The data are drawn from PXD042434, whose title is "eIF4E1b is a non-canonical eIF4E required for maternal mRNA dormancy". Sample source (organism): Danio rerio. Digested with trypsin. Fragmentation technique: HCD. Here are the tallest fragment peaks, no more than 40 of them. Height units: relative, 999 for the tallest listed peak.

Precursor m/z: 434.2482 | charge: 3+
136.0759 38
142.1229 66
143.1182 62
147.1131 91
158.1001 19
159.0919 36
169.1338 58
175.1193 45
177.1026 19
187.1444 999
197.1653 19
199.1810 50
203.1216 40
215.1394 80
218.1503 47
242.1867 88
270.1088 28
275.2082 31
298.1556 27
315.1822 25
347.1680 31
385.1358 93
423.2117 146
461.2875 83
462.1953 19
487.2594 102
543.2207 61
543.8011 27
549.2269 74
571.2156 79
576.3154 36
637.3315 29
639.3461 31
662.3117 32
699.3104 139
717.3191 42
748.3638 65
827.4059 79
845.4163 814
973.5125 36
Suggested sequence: TIIKPGDDWKK
Probability: 0.99
Runners-up: none
Calculated monoisotopic mass: 1299.7187 Da
Precursor error: +3.1 ppm
Intensity explained: 79%
Bonds covered: 8 of 10
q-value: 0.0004
Source protein: Probable ATP-dependent RNA helicase DDX6 (ddx6, A0AC58HUN9)
Location: 65-75
Taxon: Danio rerio
Termini: one end was not made by the enzyme
Assignments: {"147.1131": "y1", "159.0919": "immonium W", "187.1444": "a2", "215.1394": "b2", "242.1867": "internal-IK", "270.1088": "internal-PGD", "275.2082": "y2", "315.1822": "internal-WK", "385.1358": "internal-PGDD", "423.2117": "y7 2+", "461.2875": "y3", "487.2594": "y8 2+", "543.8011": "y9 2+", "571.2156": "internal-PGDDW", "576.3154": "y4", "699.3104": "internal-PGDDWK", "748.3638": "y6", "827.4059": "y7-H2O", "845.4163": "y7", "973.5125": "y8"}